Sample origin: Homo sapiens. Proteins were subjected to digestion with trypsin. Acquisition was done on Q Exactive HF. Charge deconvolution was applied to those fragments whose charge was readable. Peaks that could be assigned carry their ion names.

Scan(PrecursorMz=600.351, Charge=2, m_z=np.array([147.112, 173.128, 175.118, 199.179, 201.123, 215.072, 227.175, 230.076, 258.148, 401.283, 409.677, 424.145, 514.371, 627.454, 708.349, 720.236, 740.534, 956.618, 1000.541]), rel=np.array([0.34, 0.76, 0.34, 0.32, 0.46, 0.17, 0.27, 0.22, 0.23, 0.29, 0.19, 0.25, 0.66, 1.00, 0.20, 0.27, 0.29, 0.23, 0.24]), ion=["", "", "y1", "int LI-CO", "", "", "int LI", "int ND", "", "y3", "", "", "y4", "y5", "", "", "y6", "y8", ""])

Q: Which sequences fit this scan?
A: ENDTLIIIIR
Confidence: 0.99

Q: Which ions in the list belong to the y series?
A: y1, y3, y4, y5, y6 and y8.

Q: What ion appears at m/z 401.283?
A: The peak at m/z 401.283 is the ion y3, which here means the last 3 residues (IIR), charge 1+.

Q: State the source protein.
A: Protein TASOR 2 (TASOR2, Q5VWN6), residues 2225 to 2234.